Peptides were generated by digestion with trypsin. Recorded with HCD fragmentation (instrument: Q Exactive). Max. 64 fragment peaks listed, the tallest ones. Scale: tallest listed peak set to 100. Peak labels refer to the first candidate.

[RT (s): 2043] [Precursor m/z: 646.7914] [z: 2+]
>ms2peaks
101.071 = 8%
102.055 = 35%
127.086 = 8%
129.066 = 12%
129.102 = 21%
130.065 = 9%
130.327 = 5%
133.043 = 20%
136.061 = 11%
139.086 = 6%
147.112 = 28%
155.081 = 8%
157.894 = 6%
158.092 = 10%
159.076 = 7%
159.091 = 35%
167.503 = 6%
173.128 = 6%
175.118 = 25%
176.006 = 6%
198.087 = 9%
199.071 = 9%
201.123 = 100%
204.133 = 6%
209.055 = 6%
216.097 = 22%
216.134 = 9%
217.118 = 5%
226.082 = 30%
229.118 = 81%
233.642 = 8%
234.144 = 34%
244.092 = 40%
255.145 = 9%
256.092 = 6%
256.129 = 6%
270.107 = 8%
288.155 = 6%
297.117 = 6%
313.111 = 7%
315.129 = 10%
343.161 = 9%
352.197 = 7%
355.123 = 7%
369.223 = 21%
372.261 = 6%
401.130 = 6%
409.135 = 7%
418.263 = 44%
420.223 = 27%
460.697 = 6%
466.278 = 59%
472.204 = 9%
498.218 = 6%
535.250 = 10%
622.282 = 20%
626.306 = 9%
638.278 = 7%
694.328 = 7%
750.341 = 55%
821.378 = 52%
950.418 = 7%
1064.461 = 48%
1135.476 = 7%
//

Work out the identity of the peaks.
101.071 [internal AG-CO]; 102.055 [imm. E]; 129.066 [internal AG]; 129.102 [y1-H2O]; 147.112 [y1]; 159.076 [internal AS]; 159.091 [imm. W]; 198.087 [internal GAS-H2O]; 201.123 [a2]; 216.097 [internal GAS]; 216.134 [y2-H2O]; 217.118 [y2-NH3]; 226.082 [internal EN-H2O]; 229.118 [b2]; 234.144 [y2]; 244.092 [internal EN]; 297.117 [internal NEA-H2O]; 315.129 [internal NEA]; 343.161 [b3]; 420.223 [y3]; 472.204 [b4]; 535.250 [y4]; 622.282 [y5]; 638.278 [precursor-NH3^2]; 750.341 [y7]; 821.378 [y8]; 950.418 [y9]; 1064.461 [y10]

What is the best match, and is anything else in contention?
VENEAGASDWSK (almost certain, 99%)
Probably co-isolated: GPDGEAGPQGTC[Carbamidomethyl]DAC[Carbamidomethyl]PPPR (3+), giving 155.081 [b2]; 175.118 [y1]; 270.107 [b3]; 369.223 [y3]; 466.278 [y4]; 626.306 [y5]